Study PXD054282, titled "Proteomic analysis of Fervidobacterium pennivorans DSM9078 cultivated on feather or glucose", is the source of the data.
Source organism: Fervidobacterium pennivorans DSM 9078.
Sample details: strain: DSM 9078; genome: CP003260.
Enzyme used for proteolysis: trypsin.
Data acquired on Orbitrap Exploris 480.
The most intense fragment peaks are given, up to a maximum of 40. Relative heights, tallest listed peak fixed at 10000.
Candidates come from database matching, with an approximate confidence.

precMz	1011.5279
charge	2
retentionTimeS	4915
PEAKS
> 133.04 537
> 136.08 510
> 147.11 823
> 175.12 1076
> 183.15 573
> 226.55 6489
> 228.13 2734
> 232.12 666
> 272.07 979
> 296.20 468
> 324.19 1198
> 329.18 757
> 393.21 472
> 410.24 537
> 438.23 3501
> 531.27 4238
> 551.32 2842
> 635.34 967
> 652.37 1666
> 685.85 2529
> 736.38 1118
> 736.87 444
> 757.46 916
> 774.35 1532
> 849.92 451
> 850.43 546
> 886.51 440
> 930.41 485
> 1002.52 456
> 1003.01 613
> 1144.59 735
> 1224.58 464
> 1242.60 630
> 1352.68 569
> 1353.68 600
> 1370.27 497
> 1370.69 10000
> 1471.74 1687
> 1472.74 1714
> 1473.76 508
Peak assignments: 147.11 = y1 +K, 757.46 = y7, 886.51 = y8 +E, 1144.59 = y10 +EE, 1370.69 = y12 +PE, 685.85 = y12++, 1471.74 = y13 +T, 736.38 = y13++, 324.19 = b3 +[Gln->pyro-Glu]-QVI, 438.23 = b4 +N, 551.32 = b5 +L, 652.37 = b6 +T, 1352.68 = y12-H2O, 1353.68 = y12-NH3, 635.34 = b6-NH3, 296.20 = a3, 410.24 = a4, 1002.52 = p-H2O++, 1003.01 = p-NH3++, 228.13 = int IN, 329.18 = int NLT, 1472.74 = y13 iso1
Sequences that fit:
- [Gln->pyro-Glu]-QVINLTPEEEEGVRNALK | 0.90
Calculated monoisotopic mass: 2021.0429 Da | Mass error: -0.8 ppm | Bonds covered: 8 of 17 | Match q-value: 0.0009 | Protein: L-lysine 2,3-aminomutase (Ferpe_0541, H9UAY6) | Taxon: Fervidobacterium pennivorans | Neutral mass: 2021.041 Da | Residues whose order the peaks leave open: Q1-I3, P7-E8, G12-L17